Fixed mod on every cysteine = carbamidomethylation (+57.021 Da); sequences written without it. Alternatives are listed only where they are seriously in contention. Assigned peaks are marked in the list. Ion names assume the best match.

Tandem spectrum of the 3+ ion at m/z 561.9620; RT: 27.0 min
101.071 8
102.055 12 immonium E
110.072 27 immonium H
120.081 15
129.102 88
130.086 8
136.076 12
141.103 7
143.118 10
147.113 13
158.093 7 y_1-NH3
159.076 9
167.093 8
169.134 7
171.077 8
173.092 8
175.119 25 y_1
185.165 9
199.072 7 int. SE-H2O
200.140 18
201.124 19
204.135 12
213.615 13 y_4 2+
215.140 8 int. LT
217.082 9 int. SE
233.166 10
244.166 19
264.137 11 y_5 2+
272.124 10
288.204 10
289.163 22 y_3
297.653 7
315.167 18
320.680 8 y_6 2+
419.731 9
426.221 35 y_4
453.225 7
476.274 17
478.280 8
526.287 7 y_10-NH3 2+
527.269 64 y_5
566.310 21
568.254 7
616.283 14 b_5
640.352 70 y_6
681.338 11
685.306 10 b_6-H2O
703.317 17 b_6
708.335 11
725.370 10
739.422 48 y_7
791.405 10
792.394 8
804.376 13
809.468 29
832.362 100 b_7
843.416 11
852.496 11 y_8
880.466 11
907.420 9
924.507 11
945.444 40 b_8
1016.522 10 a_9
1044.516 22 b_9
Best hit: RLEGCSEIVLTHGGR (confidence 90%)
Modified residues: only the fixed ones
Molecular formula: C69H118N24O23S
Calculated monoisotopic mass: 1682.8522 Da
Backbone bonds with an ion: 9 of 14
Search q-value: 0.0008
Protein match: 3'-phosphoadenosine 5'-phosphosulfate synthase 2 (PAPSS2, A0A3Q2HJZ9)
Residues: 314-328
Protein's organism: Equus caballus
Measured neutral mass: 1682.864 Da

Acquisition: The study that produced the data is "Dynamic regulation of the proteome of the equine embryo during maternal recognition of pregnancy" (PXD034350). Origin (species): Equus caballus. Sample details: material: embryo (conceptus). Enzyme used for proteolysis: trypsin. The instrument in this experiment was Q Exactive HF; ions were fragmented by HCD.